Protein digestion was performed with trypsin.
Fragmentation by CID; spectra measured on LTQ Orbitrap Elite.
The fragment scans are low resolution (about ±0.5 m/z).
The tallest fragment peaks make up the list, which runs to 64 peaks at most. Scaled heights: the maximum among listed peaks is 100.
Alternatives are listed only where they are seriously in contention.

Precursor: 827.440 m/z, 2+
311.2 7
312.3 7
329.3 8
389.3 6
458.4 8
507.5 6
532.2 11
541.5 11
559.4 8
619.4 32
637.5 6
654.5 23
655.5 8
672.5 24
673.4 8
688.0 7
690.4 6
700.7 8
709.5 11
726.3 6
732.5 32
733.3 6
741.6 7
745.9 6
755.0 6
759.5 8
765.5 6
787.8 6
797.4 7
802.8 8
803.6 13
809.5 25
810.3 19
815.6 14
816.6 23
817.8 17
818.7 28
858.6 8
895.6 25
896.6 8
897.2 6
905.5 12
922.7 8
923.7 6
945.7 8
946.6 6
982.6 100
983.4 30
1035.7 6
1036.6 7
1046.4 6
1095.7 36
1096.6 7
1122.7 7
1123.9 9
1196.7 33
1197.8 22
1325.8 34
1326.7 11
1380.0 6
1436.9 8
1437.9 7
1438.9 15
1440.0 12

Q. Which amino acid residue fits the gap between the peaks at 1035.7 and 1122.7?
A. A residue mass of 87.0, that of serine (S), matches the observed gap of 87.0.

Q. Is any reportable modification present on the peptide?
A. No, there is none to report.

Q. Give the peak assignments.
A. y9 982.6, y10 1095.7, y12 1325.8, y11 1196.7, y6 619.4, y7 732.5, y9 13C 983.4, precursor-H2O^2 818.7, y8 895.6, b6 672.5, b6-H2O 654.5, y11 13C 1197.8, y13 1438.9, y13 13C 1440.0, b8-NH3 905.5, y5 532.2, b5-H2O 541.5, y12 13C 1326.7, b4 458.4, b8 922.7, b13 1436.9, b5 559.4, y8 13C 896.6, b6 13C 673.4, b7 759.5, b7-H2O 741.6, b10 1122.7, y10 13C 1096.6, b3-NH3 312.3, b3-H2O 311.2, b13 13C 1437.9, b9 1035.7, b8 13C 923.7

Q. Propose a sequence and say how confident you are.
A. SKIETISYISQGEAK, 0.99